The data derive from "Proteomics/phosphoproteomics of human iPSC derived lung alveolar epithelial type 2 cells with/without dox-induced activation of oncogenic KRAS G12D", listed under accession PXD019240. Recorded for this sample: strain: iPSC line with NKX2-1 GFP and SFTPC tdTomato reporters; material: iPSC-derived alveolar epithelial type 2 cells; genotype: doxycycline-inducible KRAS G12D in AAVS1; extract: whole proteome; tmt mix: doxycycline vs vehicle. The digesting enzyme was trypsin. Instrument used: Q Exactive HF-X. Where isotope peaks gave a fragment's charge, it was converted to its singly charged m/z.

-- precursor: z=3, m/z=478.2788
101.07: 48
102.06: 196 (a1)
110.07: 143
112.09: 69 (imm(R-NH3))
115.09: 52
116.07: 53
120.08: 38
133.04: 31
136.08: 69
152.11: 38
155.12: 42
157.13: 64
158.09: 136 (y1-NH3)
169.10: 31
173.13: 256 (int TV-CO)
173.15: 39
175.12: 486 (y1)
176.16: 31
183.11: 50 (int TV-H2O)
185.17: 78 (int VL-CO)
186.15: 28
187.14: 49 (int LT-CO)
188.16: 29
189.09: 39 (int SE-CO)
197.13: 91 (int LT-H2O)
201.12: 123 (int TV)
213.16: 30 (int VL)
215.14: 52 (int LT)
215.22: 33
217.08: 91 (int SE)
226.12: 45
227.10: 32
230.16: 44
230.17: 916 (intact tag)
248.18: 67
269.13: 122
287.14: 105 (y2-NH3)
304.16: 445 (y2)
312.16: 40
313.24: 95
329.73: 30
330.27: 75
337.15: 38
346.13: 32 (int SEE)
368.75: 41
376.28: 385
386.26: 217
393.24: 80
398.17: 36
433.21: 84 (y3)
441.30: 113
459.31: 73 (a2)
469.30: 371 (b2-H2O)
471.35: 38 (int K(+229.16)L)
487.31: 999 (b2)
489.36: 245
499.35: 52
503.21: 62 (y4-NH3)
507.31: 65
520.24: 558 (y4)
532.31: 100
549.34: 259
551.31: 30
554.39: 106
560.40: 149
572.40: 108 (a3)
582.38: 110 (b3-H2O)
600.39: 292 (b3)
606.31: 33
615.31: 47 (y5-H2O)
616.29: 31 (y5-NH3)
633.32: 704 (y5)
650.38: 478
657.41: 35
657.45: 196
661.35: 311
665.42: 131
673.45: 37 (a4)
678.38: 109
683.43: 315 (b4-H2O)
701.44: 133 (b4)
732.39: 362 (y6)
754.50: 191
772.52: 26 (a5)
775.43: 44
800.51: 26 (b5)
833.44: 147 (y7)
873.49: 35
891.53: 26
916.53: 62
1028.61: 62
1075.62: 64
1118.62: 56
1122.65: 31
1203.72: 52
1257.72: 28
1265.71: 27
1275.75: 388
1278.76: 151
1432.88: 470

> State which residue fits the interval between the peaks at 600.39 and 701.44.
The gap amounts to 101.05; the matching residue is threonine (T) at residue mass 101.05.

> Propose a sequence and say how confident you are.
EK(+229.16)LTVLSEER
P(correct): 99%

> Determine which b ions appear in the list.
b2, b3, b4 and b5.